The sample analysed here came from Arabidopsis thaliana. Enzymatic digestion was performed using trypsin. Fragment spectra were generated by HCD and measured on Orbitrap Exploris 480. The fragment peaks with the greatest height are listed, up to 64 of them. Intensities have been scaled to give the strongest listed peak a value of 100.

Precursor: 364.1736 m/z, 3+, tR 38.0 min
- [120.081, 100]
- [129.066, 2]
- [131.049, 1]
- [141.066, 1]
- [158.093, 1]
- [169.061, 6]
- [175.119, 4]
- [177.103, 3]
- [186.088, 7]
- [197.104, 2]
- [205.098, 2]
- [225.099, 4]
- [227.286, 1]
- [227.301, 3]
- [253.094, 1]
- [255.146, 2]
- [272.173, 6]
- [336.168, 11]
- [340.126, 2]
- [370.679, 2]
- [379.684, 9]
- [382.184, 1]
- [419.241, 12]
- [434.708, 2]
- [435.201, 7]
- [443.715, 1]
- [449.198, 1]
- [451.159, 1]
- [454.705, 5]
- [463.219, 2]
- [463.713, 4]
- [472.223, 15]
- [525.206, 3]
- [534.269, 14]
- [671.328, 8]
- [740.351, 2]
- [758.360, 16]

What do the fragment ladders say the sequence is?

With a charge of 3+, the precursor at m/z 364.1736 amounts to 1089.499 Da as a neutral molecule.

y fragments, read from the C-terminus, starting with one water and one proton (19.018):
y1 175.119: +156.101 = R
y2 272.173: +97.054 = P
y3 419.241: +147.068 = F
y4 534.269: +115.028 = D
y5 671.328: +137.059 = H
y6 758.360: +87.032 = S
End of the y ladder to MH+: 332.15 = residues left unassigned

Combined: (332.15 Da)SHDFPR. These steps give only the mass of each gap.

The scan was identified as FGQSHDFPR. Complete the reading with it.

FGQ weighs 332.148, for the gap of 332.15.
Peptide mass: 1089.499 Da (calculated).

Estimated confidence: 0.99
Fragment ions:
175.119,y1
272.173,y2
419.241,y3
534.269,y4
671.328,y5
336.168,y5++
758.360,y6
379.684,y6++
443.715,y7++
472.223,y8++
205.098,b2
158.093,y1-NH3
255.146,y2-NH3
740.351,y6-H2O
370.679,y6-H2O++
434.708,y7-H2O++
435.201,y7-NH3++
463.219,y8-H2O++
463.713,y8-NH3++
177.103,a2
186.088,internal-GQ
197.104,internal-SH-CO
225.099,internal-SH
253.094,internal-HD
340.126,internal-SHD
120.081,imm. F